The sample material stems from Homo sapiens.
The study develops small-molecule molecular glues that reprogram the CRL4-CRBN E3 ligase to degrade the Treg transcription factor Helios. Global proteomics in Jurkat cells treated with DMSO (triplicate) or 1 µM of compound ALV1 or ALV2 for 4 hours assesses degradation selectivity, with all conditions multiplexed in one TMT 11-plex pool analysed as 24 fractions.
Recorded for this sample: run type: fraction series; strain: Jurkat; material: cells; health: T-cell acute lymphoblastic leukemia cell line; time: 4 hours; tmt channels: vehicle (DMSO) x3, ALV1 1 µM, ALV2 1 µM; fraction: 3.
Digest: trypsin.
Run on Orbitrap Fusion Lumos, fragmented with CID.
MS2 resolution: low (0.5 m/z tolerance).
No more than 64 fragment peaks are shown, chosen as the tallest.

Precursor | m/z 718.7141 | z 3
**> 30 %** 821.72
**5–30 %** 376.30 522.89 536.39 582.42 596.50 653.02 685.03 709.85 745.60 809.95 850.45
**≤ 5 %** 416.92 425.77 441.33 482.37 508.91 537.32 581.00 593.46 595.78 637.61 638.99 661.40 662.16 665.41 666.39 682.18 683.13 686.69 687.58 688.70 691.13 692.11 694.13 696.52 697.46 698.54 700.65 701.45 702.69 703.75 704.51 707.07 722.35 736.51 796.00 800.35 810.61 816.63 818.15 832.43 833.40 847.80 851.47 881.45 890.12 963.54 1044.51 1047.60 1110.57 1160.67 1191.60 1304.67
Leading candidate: [+229.1629]-LHIC[+57.0215]QYFLQGEC[+57.0215]K[+229.1629]
Probability: 99%
Modifications: a TMT 6/10/11-plex tag on the N-terminus, carbamidomethylation on C4, carbamidomethylation on C12 and a TMT 6/10/11-plex tag on K13
Molecular formula: C91[13C]8H154N22[15N]2O25S2
Calculated monoisotopic mass: 2153.1167 Da
Matched intensity: 40%
Organism: Homo sapiens
Measured neutral mass: 2153.120 Da
Order not fixed by the main ion series: L1-I3, Q9-G10
Fragment ions: 376.30 (y1); 441.33 (b5^2); 522.89 (b6^2); 536.39 (y2); 537.32 (y2 M+1); 593.46 (b3); 596.50 (b7^2); 653.02 (b8^2); 665.41 (y3); 701.45 (y9^2); 745.60 (b10^2); 809.95 (b11^2); 833.40 (y5-17); 850.45 (y5); 851.47 (y5 M+1); 890.12 (b12^2); 963.54 (y6); 1044.51 (b6); 1110.57 (y7); 1191.60 (b7); 1304.67 (b8)